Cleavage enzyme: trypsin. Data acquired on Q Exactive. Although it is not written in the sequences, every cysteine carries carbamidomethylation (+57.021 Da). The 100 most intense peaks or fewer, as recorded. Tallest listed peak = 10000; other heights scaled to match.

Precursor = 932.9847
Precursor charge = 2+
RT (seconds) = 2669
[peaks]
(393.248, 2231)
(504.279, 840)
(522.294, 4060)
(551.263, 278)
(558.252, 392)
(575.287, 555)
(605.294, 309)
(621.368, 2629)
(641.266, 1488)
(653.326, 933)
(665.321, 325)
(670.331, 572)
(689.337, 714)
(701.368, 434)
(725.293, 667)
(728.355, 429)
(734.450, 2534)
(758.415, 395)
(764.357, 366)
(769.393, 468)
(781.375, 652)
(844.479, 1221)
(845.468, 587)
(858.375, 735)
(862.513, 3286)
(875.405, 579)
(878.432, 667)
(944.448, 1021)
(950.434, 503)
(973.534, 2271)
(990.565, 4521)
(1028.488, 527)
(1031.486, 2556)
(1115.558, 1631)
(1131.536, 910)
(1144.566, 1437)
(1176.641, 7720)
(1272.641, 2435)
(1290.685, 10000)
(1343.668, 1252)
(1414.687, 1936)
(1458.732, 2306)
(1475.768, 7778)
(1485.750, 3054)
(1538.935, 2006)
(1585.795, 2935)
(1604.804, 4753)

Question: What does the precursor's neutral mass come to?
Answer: 1863.955 Da, the result of (m/z minus 1.00728) times 2.

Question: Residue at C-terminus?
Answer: It is lysine (K).

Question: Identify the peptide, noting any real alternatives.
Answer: LFEGQNWQQLVEFVK
Certainty: high, 99%

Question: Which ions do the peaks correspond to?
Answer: y10 (1290.685), y12 (1475.768), y9 (1176.641), y13 (1604.804), y8 (990.565), y4 (522.294), y7 (862.513), y5 (621.368), y6 (734.450), y12-NH3 (1458.732), y8-NH3 (973.534), y3 (393.248), b11 (1343.668), y7-H2O (844.479), b9 (1131.536), y4-H2O (504.279), b7-NH3 (858.375), b6 (689.337), y7-NH3 (845.468), b7 (875.405), b5 (575.287), y11-NH3^2 (701.368), b5-NH3 (558.252)

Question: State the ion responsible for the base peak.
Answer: The signal at m/z 1290.685 corresponds to y10, namely the last 10 residues (NWQQLVEFVK), charge 1+.

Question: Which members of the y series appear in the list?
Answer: y3, y4, y5, y6, y7, y8, y9, y10, y12 and y13.

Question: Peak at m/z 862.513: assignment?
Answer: The peak at m/z 862.513 is y7: the last 7 residues (QLVEFVK), charge 1+.

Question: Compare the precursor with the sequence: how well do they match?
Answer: Theoretical m/z 932.9832; mass error +1.6 ppm.